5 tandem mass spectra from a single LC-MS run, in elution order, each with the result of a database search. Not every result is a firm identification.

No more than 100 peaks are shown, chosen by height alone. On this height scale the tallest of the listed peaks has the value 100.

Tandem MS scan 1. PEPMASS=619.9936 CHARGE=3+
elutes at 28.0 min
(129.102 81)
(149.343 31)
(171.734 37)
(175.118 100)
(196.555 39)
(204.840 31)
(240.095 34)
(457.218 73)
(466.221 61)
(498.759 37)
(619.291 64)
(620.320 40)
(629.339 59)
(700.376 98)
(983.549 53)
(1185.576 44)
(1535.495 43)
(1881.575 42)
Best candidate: EQVHAATHGLIAASPQAR with an M+1 precursor
How sure: 90%
Alternatives: none in contention
PTMs: none; Calculated monoisotopic mass: 1855.9653 Da
Identified fragments: 175.118 (y1) | 700.376 (y7) | 457.218 (b9-H2O++) | 466.221 (b9++) | 629.339 (y6) | 983.549 (y10) | 240.095 (b2-H2O)

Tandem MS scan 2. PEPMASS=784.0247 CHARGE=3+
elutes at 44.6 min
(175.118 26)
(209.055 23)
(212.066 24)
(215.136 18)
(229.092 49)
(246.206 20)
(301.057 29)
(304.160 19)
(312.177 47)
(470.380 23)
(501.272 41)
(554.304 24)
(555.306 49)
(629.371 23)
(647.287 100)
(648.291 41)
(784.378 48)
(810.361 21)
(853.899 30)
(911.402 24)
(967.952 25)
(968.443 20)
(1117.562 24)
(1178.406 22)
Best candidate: NNGEVESC[Carbamidomethyl]GDAVGFHFKPTQR with an M+1 precursor
How sure: 90%
Alternatives: none in contention
PTMs: carbamidomethylation on C8; Calculated monoisotopic mass: 2348.0604 Da
Identified fragments: 229.092 (b2) | 501.272 (y4) | 853.899 (y15++) | 175.118 (y1) | 967.952 (y17++) | 212.066 (b2-NH3) | 1117.562 (y9) | 629.371 (y5) | 304.160 (int. VGF)

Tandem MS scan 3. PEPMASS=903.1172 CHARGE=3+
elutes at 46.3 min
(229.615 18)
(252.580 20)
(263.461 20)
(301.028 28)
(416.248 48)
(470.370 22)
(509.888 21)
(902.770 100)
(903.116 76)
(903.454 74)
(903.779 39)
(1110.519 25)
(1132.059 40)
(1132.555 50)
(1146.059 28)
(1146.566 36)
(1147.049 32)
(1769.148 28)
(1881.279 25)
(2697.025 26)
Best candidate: VSPREDESQLNRPATFTYQAPATK with an M+1 precursor
How sure: 60%
Alternatives: something unlisted, probability 40%
Identified fragments: 416.248 (y4) | 1146.566 (b20++ isotope) | 1146.059 (b20++) | 1110.519 (b19++)

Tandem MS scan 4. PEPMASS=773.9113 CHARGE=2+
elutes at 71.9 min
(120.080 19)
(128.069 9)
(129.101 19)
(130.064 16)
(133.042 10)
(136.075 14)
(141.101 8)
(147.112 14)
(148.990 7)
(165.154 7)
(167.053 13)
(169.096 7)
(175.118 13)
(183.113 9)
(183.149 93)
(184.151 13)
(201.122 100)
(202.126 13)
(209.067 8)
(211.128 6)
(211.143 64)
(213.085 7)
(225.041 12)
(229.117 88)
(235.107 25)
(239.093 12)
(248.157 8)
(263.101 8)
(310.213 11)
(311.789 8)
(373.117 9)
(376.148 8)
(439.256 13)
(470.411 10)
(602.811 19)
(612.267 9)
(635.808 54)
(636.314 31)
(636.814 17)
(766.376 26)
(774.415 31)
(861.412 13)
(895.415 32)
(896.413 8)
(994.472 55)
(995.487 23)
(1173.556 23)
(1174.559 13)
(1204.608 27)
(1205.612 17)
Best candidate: DLLPIVEGC[Carbamidomethyl]TVTTK with an M+1 precursor
How sure: 99%
Alternatives: none in contention
PTMs: carbamidomethylation on C9; Calculated monoisotopic mass: 1544.8120 Da
Identified fragments: 201.122 (a2) | 183.149 (int. LP-CO) | 229.117 (b2) | 211.143 (int. LP) | 994.472 (y9) | 895.415 (y8) | 1204.608 (y11) | 766.376 (y7) | 602.811 (y11++) | 129.101 (y1-H2O) | 1205.612 (y11 isotope) | 147.112 (y1) | 202.126 (a2 isotope) | 184.151 (int. LP-CO isotope) | 439.256 (b4) | 310.213 (int. PIV) | 133.042 (immonium C(cam)) | 896.413 (y8 isotope) | 248.157 (y2)

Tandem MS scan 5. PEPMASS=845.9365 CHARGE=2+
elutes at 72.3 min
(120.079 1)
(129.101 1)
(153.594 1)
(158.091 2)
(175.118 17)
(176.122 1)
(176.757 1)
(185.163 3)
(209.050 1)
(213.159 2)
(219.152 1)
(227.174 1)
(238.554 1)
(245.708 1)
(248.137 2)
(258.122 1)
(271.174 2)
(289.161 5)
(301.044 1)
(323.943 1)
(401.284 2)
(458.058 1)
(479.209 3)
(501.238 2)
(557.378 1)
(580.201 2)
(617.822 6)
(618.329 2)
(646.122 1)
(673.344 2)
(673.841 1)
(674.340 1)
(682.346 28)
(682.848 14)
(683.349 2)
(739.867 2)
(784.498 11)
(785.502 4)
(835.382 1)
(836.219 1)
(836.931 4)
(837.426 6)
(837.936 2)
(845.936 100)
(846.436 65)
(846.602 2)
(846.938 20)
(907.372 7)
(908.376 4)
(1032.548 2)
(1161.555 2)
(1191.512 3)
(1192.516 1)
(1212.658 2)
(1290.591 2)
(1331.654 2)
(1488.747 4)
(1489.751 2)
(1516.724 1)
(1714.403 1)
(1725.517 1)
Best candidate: VLDEGQAGDNIGVLLR with a sodium ion in place of a proton (+21.982 Da); the site is not settled
How sure: 40%
Alternatives: something unlisted, probability 60%
Identified fragments: 845.936 (precursor++) | 846.436 (precursor++ isotope) | 846.938 (precursor++ 2nd isotope) | 175.118 (y1) | 784.498 (y7) | 907.372 (b9) | 837.426 (precursor-NH3++) | 785.502 (y7 isotope) | 836.931 (precursor-H2O++) | 908.376 (b9 isotope) | 185.163 (a2) | 479.209 (b4) | 1191.512 (b12) | 1290.591 (b13) | 1212.658 (y12) | 271.174 (y2-NH3) | 213.159 (b2) | 158.091 (y1-NH3) | 739.867 (y14++) | 401.284 (y3) | 176.122 (y1 isotope) | 1192.516 (b12 isotope) | 227.174 (int. LL) | 557.378 (y5)

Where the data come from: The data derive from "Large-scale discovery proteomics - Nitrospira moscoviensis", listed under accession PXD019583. The sample was prepared from Nitrospira moscoviensis. The sample: run type: fraction series; strain: M-1; genome: NZ_CP011801.1; material: cells; medium: NOB mineral salts medium with nitrite; setting: membrane bioreactor, steady state; extract: soluble protein fraction, high pH reversed-phase fractionated; fraction: high pH fraction 4. enzyme=trypsin. What were the spectra measured on? Q Exactive.